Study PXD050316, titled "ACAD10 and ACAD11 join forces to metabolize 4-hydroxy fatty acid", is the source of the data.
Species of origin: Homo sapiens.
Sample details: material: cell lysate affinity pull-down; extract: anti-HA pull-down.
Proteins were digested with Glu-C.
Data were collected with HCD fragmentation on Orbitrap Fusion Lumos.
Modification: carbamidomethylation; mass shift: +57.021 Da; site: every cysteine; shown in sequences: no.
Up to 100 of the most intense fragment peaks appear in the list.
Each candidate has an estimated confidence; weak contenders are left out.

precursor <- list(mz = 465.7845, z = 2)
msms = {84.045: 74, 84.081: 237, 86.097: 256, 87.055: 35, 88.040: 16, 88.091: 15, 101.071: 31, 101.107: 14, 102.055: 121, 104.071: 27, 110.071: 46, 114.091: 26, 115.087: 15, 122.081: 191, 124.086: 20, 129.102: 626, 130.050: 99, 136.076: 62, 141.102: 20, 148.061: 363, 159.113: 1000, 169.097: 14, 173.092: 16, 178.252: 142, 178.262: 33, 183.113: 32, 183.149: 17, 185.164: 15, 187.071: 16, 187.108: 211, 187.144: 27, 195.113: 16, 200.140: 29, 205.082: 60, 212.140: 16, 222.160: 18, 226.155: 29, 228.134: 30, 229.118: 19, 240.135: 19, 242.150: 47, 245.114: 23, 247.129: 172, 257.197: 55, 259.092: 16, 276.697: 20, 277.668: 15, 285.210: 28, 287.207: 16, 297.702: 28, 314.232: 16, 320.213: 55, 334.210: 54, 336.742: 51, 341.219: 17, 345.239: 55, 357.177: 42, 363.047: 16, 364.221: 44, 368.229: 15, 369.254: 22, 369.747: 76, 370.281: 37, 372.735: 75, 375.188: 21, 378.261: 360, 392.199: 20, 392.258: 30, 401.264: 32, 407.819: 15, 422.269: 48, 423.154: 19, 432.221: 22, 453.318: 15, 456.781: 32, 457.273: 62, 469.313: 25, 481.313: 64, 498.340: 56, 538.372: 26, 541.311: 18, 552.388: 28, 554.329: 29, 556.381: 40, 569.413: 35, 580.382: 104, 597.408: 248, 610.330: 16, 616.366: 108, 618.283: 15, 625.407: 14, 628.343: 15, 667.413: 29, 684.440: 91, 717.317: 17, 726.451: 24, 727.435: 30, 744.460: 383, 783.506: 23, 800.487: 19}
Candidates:
1. SVKKIQVE (0.99)
PTMs: none | Elemental formula: C41H75N11O13 | Calculated mass: 929.5546 Da | Bond coverage: 6 of 7 | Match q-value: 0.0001 | Order not fixed by the main ion series: K4-I5
Peak identities: 148.061 y1, 247.129 y2, 375.188 y3, 616.366 y5, 744.460 y6, 372.735 y6++, 422.269 y7++, 187.108 b2, 556.381 b5, 684.440 b6, 783.506 b7, 392.258 b7++, 130.050 y1-H2O, 229.118 y2-H2O, 357.177 y3-H2O, 726.451 y6-H2O, 727.435 y6-NH3, 364.221 y6-NH3++, 169.097 b2-H2O, 538.372 b5-H2O, 667.413 b6-NH3, 334.210 b6-NH3++, 159.113 a2, 287.207 a3, 456.781 precursor-H2O++, 457.273 precursor-NH3++, 200.140 internal-QV-CO, 228.134 internal-QV, 242.150 internal-IQ, 257.197 internal-KK, 341.219 internal-IQV, 370.281 internal-KKI, 469.313 internal-KIQV, 498.340 internal-KKIQ, 84.045 Imm-E-H2O, 84.081 Imm-K-NH3, 86.097 Imm-L/I, 101.071 Imm-Q, 101.107 Imm-K, 102.055 Imm-E